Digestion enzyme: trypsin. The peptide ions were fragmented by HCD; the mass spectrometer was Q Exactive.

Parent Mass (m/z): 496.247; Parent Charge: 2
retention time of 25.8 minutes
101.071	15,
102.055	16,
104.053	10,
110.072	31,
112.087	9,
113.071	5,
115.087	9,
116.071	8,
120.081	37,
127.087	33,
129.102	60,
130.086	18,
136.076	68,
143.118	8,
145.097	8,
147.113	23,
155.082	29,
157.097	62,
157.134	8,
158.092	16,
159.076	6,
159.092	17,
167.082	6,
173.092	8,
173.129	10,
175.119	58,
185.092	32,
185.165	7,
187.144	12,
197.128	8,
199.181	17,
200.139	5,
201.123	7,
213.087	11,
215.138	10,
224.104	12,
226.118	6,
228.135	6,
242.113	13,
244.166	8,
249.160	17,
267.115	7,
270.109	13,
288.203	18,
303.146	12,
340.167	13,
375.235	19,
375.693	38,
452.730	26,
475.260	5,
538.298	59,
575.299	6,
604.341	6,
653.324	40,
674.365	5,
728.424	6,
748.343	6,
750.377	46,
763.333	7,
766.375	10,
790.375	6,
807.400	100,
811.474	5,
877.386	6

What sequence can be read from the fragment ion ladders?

The neutral mass is 990.479 Da for the 2+ precursor at m/z 496.247.

The y series goes from the C-terminus, and its starting value is water plus a proton (19.018):
y1 175.119: +156.101 = R
y2 288.203: +113.084 = L/I
y3 375.235: +87.032 = S
y4 538.298: +163.063 = Y
y5 653.324: +115.026 = D
y6 750.377: +97.053 = P
y7 807.400: +57.023 = G
Between the last y ion and the whole peptide (MH+): 184.09 = a gap, perhaps P + S

b series, read from the N-terminus, starting from a proton (1.007):
b2 185.092: +184.085 = a gap, perhaps P + S
b3 242.113: +57.021 = G

Partial sequence: {184.085}GPDYSLR. I and L are not distinguished.

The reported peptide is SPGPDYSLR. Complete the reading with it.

- SP: calculated 184.085, observed 184.085
Total: 990.477 Da calculated, 990.479 Da from the precursor.

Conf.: 99%
Interpreted peaks: 175.119 (y(1)) | 288.203 (y(2)) | 375.235 (y(3)) | 538.298 (y(4)) | 653.324 (y(5)) | 750.377 (y(6)) | 375.693 (y(6)^2) | 807.400 (y(7)) | 452.730 (y(8)^2) | 185.092 (b(2)) | 242.113 (b(3)) | 158.092 (y(1)-NH3) | 790.375 (y(7)-NH3) | 167.082 (b(2)-H2O) | 224.104 (b(3)-H2O) | 157.097 (a(2)) | 127.087 (int. PG-CO) | 155.082 (int. PG) | 173.129 (int. SL-CO) | 201.123 (int. SL) | 213.087 (int. PD) | 270.109 (int. GPD) | 112.087 (imm(R-NH3)) | 136.076 (imm(Y))